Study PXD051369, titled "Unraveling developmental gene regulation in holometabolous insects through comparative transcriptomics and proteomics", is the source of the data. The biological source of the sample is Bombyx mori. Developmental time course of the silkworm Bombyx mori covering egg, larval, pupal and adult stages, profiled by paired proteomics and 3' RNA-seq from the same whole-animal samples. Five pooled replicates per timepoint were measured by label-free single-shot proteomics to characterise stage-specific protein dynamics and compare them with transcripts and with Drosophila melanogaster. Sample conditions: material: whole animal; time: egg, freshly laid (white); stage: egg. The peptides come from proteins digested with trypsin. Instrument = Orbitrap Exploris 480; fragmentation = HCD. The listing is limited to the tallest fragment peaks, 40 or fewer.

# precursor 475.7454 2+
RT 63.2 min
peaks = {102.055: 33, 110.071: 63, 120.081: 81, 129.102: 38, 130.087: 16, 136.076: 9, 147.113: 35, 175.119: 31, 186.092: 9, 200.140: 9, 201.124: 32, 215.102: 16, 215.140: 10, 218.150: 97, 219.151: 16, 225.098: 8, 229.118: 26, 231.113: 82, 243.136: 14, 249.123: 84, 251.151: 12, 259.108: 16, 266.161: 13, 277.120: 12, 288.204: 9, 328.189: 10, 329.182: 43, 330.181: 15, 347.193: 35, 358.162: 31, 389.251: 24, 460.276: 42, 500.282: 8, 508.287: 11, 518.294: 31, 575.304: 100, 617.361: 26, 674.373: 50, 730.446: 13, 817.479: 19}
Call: EFVDIEAK (prob. 0.99)
Formula: C43H67N9O15; Theoretical neutral mass: 949.4757 Da; Error: +0.6 ppm; Matched intensity: 67%; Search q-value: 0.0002; Species: Bombyx mori; Order not fixed by the main ion series: E1-F2
Peak identities: a1 at 102.055, imm(F) at 120.081, y1-H2O at 129.102, y1-NH3 at 130.087, y1 at 147.113, y2-H2O at 200.140, y2-NH3 at 201.124, int(VD) at 215.102, int(IE-CO) at 215.140, y2 at 218.150, int(DI) at 229.118, int(IE) at 243.136, a2 at 249.123, b2-H2O at 259.108, b2 at 277.120, int(VDI) at 328.189, y3-H2O at 329.182, y3 at 347.193, int(DIE) at 358.162, y4 at 460.276, y5 at 575.304, y6 at 674.373